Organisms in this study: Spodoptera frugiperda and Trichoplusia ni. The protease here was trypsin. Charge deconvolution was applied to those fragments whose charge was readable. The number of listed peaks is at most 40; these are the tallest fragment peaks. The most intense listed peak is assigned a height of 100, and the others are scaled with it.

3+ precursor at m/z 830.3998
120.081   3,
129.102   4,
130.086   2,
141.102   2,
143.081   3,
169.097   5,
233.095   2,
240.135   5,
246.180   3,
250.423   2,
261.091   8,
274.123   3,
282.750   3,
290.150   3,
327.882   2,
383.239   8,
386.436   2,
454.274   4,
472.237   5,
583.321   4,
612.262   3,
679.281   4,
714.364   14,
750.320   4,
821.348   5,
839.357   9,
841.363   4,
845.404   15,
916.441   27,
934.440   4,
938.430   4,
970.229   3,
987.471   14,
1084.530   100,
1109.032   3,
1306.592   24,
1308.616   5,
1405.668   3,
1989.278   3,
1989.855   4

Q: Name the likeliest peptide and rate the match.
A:
* AAMEEFAAIKDEVPAAMMEAHVK, probability 99%

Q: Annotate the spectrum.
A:
| m/z | ion |
|---|---|
| 120.081 | imm. F |
| 129.102 | y1-H2O |
| 130.086 | y1-NH3 |
| 141.102 | internal PA-CO |
| 143.081 | b2 |
| 169.097 | internal PA |
| 233.095 | internal ME-CO |
| 240.135 | internal PAA |
| 246.180 | y2 |
| 261.091 | internal ME |
| 274.123 | b3 |
| 290.150 | internal FAA |
| 383.239 | y3 |
| 454.274 | y4 |
| 583.321 | y5 |
| 679.281 | b6 |
| 714.364 | y6 |
| 750.320 | b7 |
| 821.348 | b8 |
| 845.404 | y7 |
| 916.441 | y8 |
| 934.440 | b9 |
| 987.471 | y9 |
| 1084.530 | y10 |
| 1306.592 | b12 |
| 1405.668 | b13 |

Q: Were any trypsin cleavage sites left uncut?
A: Missed cleavages: 1; C-terminal to K10.

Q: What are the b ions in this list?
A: b2, b3, b6, b7, b8, b9, b12 and b13.

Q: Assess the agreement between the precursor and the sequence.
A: Against the calculated m/z of 830.4006, the error is -1.0 ppm.